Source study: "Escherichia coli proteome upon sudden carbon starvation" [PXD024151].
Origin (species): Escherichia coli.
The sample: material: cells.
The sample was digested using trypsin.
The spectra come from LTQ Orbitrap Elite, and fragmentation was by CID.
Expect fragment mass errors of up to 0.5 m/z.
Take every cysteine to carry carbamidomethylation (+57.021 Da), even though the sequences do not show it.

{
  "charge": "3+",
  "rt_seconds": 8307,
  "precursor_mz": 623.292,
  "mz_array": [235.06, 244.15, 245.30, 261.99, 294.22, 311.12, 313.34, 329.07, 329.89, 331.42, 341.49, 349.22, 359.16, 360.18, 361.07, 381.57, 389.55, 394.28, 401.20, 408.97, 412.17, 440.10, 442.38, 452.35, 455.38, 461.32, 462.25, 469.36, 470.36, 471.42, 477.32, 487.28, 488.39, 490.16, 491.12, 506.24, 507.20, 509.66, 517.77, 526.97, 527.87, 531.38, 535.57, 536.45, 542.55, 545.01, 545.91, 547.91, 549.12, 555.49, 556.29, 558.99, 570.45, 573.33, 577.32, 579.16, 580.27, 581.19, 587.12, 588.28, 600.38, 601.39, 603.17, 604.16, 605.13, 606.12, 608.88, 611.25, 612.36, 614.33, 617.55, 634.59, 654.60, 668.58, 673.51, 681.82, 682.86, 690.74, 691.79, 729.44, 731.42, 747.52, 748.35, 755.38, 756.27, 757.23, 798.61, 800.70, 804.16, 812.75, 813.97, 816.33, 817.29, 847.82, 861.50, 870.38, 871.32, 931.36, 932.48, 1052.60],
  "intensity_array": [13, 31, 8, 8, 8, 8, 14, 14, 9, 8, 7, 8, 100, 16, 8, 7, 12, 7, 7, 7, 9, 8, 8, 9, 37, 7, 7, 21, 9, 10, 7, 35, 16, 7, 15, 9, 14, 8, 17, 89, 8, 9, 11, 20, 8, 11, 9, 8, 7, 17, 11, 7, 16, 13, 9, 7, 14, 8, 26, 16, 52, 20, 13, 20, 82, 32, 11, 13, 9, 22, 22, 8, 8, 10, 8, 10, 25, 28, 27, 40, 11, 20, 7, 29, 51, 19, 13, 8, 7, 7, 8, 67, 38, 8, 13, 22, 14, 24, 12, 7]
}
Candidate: GADLMQALVDSELQPSR, carrying a calcium ion in place of two protons (+37.947 Da) at an undetermined site (confidence 90%)
Protein: Tyrosine--tRNA ligase (tyrS, P0AGK0)
Species: Escherichia coli
Fragment matches:
359.16  y3
487.28  y4
600.38  y5
729.44  y6
816.33  y7
408.97  y7(2+)
756.27  y13(2+)
870.38  y15(2+)
244.15  b3
1052.60  b10
526.97  b10(2+)
570.45  b11(2+)
755.38  b14(2+)
360.18  y3 isotope
601.39  y5 isotope
817.29  y7 isotope